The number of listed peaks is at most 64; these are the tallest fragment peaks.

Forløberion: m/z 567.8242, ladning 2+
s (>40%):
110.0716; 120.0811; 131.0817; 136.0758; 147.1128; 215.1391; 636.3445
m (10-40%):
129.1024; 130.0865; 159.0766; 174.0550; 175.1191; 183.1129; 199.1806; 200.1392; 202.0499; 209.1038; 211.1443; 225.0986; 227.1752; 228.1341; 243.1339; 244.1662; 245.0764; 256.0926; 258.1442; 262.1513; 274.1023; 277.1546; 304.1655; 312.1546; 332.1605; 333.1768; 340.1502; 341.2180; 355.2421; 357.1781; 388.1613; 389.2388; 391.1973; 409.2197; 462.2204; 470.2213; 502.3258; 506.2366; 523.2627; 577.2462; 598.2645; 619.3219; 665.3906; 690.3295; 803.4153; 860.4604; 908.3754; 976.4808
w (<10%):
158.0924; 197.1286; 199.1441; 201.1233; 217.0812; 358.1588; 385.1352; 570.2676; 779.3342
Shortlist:
1. IENLYILEK (99%)
Modifications: none | Mass error: +0.5 ppm | Intensity explained: 29% | Bonds covered: 6 of 8 | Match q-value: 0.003 | Species: Spodoptera frugiperda | Precursor neutral mass: 1133.634 Da | Order not fixed by the main ion series: I1-E2, L7-E8
Ion assignments:
136.08: Y immonium
215.14: a2
147.11: y1
391.20: int NLY
129.10: y1-H2O
243.13: b2
389.24: y3
130.09: y1-NH3
357.18: b3
258.14: y2-H2O
502.33: y4
665.39: y5
340.15: b3-NH3

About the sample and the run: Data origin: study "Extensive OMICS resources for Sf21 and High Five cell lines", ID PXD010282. Species in the dataset: Spodoptera frugiperda and Trichoplusia ni. Experimental condition: strain: Sf21; material: cells; extract: tryptic peptides, high pH reversed-phase prefractionated; method: MaxQuant Andromeda peak list, HCD FTMS. The peptides result from digestion with trypsin. Peaks come from MaxQuant's processed lists, in which most multiply charged fragments are given as 1+.